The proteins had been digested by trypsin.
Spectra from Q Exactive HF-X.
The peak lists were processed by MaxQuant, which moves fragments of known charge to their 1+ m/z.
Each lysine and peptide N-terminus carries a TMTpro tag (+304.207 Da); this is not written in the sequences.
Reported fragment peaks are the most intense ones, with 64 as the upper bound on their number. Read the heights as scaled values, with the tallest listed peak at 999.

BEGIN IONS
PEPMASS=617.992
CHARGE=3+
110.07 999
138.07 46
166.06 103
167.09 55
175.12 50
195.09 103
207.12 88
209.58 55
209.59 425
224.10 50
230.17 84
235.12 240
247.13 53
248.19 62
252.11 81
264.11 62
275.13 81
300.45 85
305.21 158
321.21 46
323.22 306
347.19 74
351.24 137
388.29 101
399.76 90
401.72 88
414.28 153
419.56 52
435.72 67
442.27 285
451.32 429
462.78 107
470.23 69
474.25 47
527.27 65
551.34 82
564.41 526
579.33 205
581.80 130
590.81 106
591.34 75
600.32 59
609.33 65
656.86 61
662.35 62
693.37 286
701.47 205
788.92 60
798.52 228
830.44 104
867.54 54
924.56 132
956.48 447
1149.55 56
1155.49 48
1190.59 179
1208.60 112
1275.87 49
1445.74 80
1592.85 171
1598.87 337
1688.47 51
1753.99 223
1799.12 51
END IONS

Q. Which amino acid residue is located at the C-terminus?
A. It is lysine (K).

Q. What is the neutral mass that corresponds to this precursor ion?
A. With 1.00728 as the proton mass, (m/z − 1.00728) × 3 = 1850.954 Da.

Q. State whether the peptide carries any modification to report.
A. Yes, it carries phosphorylation on S6.

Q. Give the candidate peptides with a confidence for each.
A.
#1 HHNHGS(ph)PHLK (confidence 99%)

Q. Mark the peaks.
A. 110.07 [imm H]; 564.41 [y2]; 956.48 [b6-H3PO4]; 451.32 [y1]; 693.37 [b3]; 442.27 [b1]; 235.12 [int(PH)]; 798.52 [y4]; 579.33 [b2]; 701.47 [y3]; 1190.59 [b8-H3PO4]; 305.21 [cleaved tag]; 414.28 [a1]; 351.24 [y3++]; 924.56 [y6-H3PO4]; 462.78 [y6-H3PO4++]; 830.44 [b4]; 195.09 [int(HG)]; 399.76 [y4++]; 207.12 [int(PH-CO)]; 551.34 [a2]; 252.11 [int(HN)]; 347.19 [b3++]; 435.72 [b5-NH3++]; 527.27 [b7-H3PO4++]; 656.86 [y9-H3PO4++]; 167.09 [int(HG-CO)]; 867.54 [y5-H3PO4]

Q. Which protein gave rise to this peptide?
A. Cyclin-L1 (CCNL1, Q9UK58), residues 440 to 449.